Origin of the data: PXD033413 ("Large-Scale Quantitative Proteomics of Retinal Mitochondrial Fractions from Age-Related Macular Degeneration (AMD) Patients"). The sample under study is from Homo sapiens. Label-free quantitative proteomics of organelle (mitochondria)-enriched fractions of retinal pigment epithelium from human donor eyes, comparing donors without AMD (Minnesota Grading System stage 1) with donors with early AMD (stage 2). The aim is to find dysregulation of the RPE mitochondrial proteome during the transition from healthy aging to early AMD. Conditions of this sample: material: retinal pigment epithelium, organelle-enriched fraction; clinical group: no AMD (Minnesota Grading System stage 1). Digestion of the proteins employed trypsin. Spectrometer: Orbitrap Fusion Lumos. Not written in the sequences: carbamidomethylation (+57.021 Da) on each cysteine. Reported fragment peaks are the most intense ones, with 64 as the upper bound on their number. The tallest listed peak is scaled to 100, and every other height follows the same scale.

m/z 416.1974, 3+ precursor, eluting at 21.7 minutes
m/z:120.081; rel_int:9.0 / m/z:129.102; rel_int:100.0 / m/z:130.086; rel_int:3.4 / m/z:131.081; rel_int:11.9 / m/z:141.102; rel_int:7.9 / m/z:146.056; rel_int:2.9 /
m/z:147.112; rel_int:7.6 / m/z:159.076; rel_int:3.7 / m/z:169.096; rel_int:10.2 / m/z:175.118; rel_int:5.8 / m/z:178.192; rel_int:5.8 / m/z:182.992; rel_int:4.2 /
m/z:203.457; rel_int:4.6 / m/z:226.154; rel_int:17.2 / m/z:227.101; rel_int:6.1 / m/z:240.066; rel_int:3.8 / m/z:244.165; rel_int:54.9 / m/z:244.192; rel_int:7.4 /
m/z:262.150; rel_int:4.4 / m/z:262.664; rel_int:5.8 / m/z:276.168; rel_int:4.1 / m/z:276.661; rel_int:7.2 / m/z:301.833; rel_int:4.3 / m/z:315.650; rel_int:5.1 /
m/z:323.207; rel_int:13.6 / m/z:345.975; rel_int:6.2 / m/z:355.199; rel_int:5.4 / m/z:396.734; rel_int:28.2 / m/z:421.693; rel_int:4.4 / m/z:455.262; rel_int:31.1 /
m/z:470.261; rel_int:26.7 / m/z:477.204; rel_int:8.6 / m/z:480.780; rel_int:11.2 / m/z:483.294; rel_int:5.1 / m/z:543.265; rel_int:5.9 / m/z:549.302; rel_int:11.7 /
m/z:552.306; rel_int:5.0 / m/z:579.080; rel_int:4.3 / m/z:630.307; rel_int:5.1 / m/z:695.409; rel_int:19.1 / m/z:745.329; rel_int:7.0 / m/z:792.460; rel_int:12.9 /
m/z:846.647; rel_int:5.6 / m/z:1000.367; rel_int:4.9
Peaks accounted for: 175.118 is y1 +R | 262.150 is y2 +S | 543.265 is y5 +GSH | 630.307 is y6 +S | 315.650 is y6^2 | 745.329 is y7 +D | 421.693 is y8^2 +P | 276.168 is b2 +FK | 477.204 is y9-H2O^2 | 120.081 is immonium F
Rank 1: FKEPDSGSHSR (90%)
Mods: none; Share of listed intensity explained: 11%; Cleavages seen: 7 of 10; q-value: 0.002; Neutral mass: 1245.570 Da